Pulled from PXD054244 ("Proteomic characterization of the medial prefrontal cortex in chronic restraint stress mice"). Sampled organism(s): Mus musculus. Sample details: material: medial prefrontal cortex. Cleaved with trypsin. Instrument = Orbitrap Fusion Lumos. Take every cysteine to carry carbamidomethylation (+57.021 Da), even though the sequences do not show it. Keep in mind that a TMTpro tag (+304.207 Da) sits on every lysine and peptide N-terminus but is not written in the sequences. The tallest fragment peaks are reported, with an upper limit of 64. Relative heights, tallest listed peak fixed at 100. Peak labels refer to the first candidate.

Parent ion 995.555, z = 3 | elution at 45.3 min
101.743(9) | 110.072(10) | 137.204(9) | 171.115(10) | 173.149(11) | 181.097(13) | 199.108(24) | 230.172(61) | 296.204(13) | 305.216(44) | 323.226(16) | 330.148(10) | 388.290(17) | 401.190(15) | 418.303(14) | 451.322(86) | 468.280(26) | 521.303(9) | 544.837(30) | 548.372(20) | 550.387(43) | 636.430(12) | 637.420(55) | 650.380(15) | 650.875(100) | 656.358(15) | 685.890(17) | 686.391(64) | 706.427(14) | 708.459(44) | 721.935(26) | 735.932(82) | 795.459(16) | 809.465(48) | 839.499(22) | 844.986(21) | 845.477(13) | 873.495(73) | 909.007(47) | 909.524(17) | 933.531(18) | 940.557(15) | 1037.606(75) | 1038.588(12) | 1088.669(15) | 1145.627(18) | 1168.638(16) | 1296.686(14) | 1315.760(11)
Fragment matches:
171.115 internal AV
181.097 internal PT-H2O
199.108 internal PT
305.216 cleaved tag
330.148 internal MPT
401.190 internal AMPT
451.322 y1
468.280 b1
544.837 b4++
550.387 y2
637.420 y3
650.875 b6++
656.358 b3
686.391 b7++
708.459 y4
735.932 b8++
809.465 b9++
839.499 y5
844.986 b10++
873.495 b11++
909.007 b12++
940.557 y6
1037.606 y7
1088.669 b4
1168.638 y8
1296.686 y10
First choice: YSTKPDAVFAGAMPTMASVK
Chance of being right: 0.99
Alternatives: none
Molecular formula: C116[13C]21H221N25[15N]6O37S2; Calculated monoisotopic mass: 2983.6333 Da; Bonds covered: 17 of 19; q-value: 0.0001; Source protein: Protein C-mannosyl-transferase DPY19L1 (Dpy19l1, A6X919); Location: 615-634; Organism: Mus musculus; Neutral mass: 2983.643 Da